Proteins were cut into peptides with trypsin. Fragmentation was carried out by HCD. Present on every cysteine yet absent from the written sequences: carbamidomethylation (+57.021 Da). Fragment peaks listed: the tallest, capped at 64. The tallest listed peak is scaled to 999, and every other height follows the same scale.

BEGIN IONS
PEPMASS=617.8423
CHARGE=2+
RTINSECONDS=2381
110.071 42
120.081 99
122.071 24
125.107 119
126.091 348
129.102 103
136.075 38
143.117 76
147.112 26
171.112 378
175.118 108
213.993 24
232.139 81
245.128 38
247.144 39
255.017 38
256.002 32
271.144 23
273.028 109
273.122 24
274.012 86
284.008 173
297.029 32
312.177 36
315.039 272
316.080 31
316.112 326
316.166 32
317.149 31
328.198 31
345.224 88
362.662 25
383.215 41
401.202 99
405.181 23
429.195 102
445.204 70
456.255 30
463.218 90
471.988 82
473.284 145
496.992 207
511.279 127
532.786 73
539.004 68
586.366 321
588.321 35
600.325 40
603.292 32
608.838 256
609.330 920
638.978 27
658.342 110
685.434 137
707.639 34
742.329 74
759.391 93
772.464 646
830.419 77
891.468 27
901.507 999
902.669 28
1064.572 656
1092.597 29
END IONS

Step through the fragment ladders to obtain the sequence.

Precursor m/z = 617.8423, charge = 2+, neutral mass = 1233.670 Da.

The y ions, taken from the C-terminus, build up from water plus a proton (19.018):
y1 175.118: +156.100 = R
y2 232.139: +57.021 = G
y3 345.224: +113.085 = L/I
y4 473.284: +128.060 = Q
y5 586.366: +113.082 = L/I
y6 685.434: +99.068 = V
y7 772.464: +87.030 = S
y8 901.507: +129.043 = E
y9 1064.572: +163.065 = Y
Mass difference, last y ion to MH+: 170.11 = a gap that could be A + V, or G + L/I

b ladder, read from the N-terminal end, beginning with a proton (1.007):
b? 171.112: +170.105 = a gap that could be A + V, or G + L/I
b? 463.218: +292.106 = a gap that could be E + Y

The steps fix {170.105}YESVLQLGR, where a mass stands for residues that they leave open. Any L could be I.

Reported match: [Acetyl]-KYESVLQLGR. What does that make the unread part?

170.105 Da is [Acetyl]-K, whose residues add up to 170.106.
Whole peptide: calculated 1233.672 Da, measured 1233.670.

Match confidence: near certain, 99%
Explained peaks:
ion	m/z
y8	901.507
prec-NH3++	609.330
y9	1064.572
y7	772.464
b1	171.112
y5	586.366
prec-H2O++	608.838
y4	473.284
y6	685.434
y1	175.118
b3	463.218
y3	345.224
y2	232.139
a1	143.117
y9++	532.786
b3-H2O	445.204
imm Y	136.075
b2-H2O	316.166
y3-NH3	328.198
b2-NH3	317.149
y4-NH3	456.255